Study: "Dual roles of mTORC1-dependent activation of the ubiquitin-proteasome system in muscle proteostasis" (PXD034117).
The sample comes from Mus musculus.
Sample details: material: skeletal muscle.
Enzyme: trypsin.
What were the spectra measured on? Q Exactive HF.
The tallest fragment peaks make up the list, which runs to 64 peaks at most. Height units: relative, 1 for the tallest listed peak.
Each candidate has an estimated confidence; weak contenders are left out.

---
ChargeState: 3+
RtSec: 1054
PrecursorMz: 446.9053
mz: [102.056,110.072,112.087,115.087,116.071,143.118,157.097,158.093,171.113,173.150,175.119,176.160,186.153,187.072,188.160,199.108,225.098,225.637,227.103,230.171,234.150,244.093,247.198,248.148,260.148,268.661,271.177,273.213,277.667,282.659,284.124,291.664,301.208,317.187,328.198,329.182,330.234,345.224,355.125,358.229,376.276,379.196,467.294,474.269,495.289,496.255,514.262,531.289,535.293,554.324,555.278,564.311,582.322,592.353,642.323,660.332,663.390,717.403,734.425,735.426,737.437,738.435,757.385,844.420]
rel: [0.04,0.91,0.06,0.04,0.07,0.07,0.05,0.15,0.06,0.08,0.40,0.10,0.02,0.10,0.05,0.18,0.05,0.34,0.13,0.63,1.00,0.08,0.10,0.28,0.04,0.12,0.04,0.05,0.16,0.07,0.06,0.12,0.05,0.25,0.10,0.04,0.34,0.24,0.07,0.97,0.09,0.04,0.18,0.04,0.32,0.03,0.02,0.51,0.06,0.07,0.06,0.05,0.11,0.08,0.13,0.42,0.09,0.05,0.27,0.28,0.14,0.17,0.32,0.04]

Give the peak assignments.
175.119,y1+
345.224,y3+
474.269,y4+
531.289,y5+
660.332,y6+
757.385,y7+
379.196,y7++
844.420,y8+
358.229,b1+
495.289,b2+
248.148,b2++
582.322,b3+
291.664,b3++
158.093,y1-NH3+
271.177,y2-NH3+
328.198,y3-NH3+
514.262,y5-NH3+
642.323,y6-H2O+
564.311,b3-H2O+
282.659,b3-H2O++
330.234,a1+
467.294,a2+
554.324,a3+
143.118,int. GL-CO
171.113,int. GL
187.072,int. EG
199.108,int. PE-CO
225.098,int. HS
227.103,int. PE
244.093,int. GEG
284.124,int. PEG
102.056,imm E
110.072,imm H
112.087,imm R-NH3
230.171,cleaved tag

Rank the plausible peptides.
{"[+229.1629]-QHSPEGEGLR": "high"}

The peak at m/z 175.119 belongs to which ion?
The ion at m/z 175.119 is y1+, corresponding to the last residue (R), charge 1+.